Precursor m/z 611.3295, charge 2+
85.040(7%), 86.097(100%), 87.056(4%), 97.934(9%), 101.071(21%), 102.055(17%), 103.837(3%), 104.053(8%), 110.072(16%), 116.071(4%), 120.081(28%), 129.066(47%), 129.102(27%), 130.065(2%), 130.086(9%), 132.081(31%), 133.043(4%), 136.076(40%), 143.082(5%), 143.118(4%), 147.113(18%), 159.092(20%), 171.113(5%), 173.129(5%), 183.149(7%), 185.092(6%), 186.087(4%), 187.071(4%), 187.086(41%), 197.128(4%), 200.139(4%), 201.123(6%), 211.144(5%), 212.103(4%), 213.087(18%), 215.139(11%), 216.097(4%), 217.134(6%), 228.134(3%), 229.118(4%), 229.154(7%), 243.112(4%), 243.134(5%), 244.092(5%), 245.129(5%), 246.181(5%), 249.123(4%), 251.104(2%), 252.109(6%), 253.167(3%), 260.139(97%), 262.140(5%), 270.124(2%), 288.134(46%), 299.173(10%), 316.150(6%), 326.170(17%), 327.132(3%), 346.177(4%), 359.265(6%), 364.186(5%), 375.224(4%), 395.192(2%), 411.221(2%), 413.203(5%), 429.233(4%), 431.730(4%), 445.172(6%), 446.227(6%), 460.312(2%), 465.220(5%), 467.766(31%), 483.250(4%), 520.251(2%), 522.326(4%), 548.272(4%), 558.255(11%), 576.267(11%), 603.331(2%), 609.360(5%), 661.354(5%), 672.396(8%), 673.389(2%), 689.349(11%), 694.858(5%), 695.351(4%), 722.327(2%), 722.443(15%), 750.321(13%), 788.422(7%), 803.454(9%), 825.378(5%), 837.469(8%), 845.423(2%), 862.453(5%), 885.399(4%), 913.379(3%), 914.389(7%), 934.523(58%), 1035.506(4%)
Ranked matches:
- TWPDLSYIVK | 99%
Molecular formula: C59H88N12O16; Calculated mass: 1220.6441 Da; Precursor mass error: +0.3 ppm; Explained intensity: 54%; Bonds covered: 8 of 9; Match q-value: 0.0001; Protein match: VWFC domain-containing protein (NEMVEDRAFT_v1g203613, A7RXH8); Residues: 78-87; Species: Nematostella vectensis; Residues the ladder does not order: T1-W2
Fragment assignments: 86.097 (imm. L/I); 129.102 (y1-H2O); 130.086 (y1-NH3); 136.076 (imm. Y); 147.113 (y1); 159.092 (imm. W); 173.129 (LS-CO internal); 185.092 (PD-CO internal); 201.123 (LS internal); 213.087 (PD internal); 229.118 (DL internal); 229.154 (y2-NH3); 246.181 (y2); 251.104 (SY internal); 260.139 (a2); 270.124 (b2-H2O); 288.134 (b2); 316.150 (DLS internal); 326.170 (PDL internal); 346.177 (LSY-H2O internal); 359.265 (y3); 364.186 (LSY internal); 413.203 (PDLS internal); 467.766 (y8^2); 522.326 (y4); 576.267 (PDLSY internal); 609.360 (y5); 689.349 (PDLSYI internal); 722.443 (y6); 837.469 (y7); 934.523 (y8)

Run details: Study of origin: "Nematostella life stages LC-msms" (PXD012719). organism=Nematostella vectensis. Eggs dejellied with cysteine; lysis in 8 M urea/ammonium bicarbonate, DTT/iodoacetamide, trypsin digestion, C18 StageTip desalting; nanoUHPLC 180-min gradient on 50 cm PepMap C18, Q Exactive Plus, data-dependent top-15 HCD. enzyme=trypsin. Fragmentation was carried out by HCD.